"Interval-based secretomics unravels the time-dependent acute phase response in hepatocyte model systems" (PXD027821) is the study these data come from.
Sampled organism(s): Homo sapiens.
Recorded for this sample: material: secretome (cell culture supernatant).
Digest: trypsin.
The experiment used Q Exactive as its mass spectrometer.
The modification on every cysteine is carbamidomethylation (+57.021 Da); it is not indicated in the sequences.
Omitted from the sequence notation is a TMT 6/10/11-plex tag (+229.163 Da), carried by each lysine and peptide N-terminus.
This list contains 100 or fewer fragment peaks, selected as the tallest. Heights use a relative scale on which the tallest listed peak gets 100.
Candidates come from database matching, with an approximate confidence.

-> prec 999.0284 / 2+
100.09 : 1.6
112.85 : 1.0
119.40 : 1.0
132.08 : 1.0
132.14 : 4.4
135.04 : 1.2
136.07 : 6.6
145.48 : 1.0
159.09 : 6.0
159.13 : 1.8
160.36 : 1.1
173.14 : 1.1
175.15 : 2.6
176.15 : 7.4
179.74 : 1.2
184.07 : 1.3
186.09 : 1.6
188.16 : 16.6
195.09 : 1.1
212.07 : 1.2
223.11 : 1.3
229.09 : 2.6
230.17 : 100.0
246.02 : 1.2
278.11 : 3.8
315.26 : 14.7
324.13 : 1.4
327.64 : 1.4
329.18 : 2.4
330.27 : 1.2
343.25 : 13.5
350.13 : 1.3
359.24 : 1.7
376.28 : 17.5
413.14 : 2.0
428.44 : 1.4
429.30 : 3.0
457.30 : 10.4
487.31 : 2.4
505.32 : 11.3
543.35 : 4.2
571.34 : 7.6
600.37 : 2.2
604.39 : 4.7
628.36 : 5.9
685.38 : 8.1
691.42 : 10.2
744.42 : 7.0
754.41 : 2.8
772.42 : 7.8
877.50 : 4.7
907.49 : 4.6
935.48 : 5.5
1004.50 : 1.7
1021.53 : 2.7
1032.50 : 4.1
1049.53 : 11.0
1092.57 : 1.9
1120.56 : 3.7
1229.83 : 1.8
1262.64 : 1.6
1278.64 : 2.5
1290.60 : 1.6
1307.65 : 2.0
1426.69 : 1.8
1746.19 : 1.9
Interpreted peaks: y1+ 376.28, y2+ 505.32, y3+ 604.39, y4+ 691.42, y5+ 877.50, b1+ 343.25, b2+ 457.30, b3+ 571.34, b4+ 628.36, b5+ 685.38, b6+ 772.42, b7+ 935.48, b8+ 1049.53, b9+ 1120.56, y2-H2O+ 487.31, b6-H2O+ 754.41, b8-NH3+ 1032.50, a1+ 315.26, a2+ 429.30, a3+ 543.35, a4+ 600.37, a6+ 744.42, a7+ 907.49, a8+ 1021.53, a9+ 1092.57, internal NA 186.09, internal NN 229.09, internal YN 278.11, tag ion 230.17
Proposed peptide: LNNGGSYNAWSVEK (prob. 99%)
Modifications: only the fixed ones
Monoisotopic mass: 1996.0420 Da
Bonds covered: 13 of 13
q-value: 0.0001
Residues whose order the peaks leave open: none